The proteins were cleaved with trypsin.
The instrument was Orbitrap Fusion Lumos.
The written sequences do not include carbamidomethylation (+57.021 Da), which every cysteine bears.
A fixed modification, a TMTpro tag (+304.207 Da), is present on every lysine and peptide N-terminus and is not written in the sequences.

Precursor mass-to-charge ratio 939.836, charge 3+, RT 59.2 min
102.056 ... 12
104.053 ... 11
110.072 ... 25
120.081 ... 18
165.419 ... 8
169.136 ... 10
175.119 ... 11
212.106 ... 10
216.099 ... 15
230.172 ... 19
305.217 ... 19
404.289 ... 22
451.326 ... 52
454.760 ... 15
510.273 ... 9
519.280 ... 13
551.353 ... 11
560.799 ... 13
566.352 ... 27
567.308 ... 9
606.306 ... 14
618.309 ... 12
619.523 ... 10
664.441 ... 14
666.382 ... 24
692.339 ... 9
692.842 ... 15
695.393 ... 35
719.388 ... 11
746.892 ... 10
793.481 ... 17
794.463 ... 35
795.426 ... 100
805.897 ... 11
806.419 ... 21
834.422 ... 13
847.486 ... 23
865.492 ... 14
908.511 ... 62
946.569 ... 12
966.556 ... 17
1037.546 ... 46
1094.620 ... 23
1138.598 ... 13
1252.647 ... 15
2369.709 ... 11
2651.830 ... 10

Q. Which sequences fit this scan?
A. VFDEIETNMNLIGATAVEDK (high)

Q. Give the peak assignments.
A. b4+ = 795.426 | b5+ = 908.511 | y1+ = 451.326 | b6+ = 1037.546 | y3+ = 695.393 | y4+ = 794.463 | y2+ = 566.352 | b3+ = 666.382 | y5-H2O+ = 847.486 | y8+ = 1094.620 | b1+ = 404.289 | whole tag = 305.217 | Imm-F = 120.081 | y6+ = 966.556 | int TN = 216.099 | b8+ = 1252.647 | y5+ = 865.492 | b7+ = 1138.598 | Imm-E = 102.056 | Imm-M = 104.053 | b2+ = 551.353

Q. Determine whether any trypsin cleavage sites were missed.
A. The peptide contains none.